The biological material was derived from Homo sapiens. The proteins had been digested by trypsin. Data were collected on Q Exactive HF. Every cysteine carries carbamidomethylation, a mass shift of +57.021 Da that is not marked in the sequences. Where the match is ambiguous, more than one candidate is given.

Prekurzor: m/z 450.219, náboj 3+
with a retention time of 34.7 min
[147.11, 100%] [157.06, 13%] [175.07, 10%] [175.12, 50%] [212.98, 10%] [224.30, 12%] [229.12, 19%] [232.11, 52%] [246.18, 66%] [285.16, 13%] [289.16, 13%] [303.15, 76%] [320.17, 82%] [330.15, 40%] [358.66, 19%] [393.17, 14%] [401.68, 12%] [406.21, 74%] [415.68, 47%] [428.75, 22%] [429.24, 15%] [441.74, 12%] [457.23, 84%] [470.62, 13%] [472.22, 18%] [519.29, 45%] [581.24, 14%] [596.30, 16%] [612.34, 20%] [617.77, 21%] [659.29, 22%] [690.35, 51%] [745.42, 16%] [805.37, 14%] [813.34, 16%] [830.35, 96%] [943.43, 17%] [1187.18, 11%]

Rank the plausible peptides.
YRHSDGNLCVK (confidence 0.99)

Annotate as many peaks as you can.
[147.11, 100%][y1] [157.06, 13%][none] [175.07, 10%][none] [175.12, 50%][none] [212.98, 10%][none] [224.30, 12%][none] [229.12, 19%][b3 2+] [232.11, 52%][none] [246.18, 66%][y2] [285.16, 13%][GNL internal] [289.16, 13%][none] [303.15, 76%][b2-NH3] [320.17, 82%][b2] [330.15, 40%][b5 2+] [358.66, 19%][b6 2+] [393.17, 14%][none] [401.68, 12%][none] [406.21, 74%][y3] [415.68, 47%][b7 2+] [428.75, 22%][none] [429.24, 15%][none] [441.74, 12%][none] [457.23, 84%][b3] [470.62, 13%][none] [472.22, 18%][b8 2+] [519.29, 45%][y4] [581.24, 14%][none] [596.30, 16%][none] [612.34, 20%][none] [617.77, 21%][none] [659.29, 22%][b5] [690.35, 51%][y6] [745.42, 16%][none] [805.37, 14%][none] [813.34, 16%][none] [830.35, 96%][b7] [943.43, 17%][b8] [1187.18, 11%][none]

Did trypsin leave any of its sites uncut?
1 missed, following R2.

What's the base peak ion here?
Peak at m/z 147.11, assigned y1: the last residue (K), charge 1+.

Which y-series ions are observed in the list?
y1, y2, y3, y4 and y6.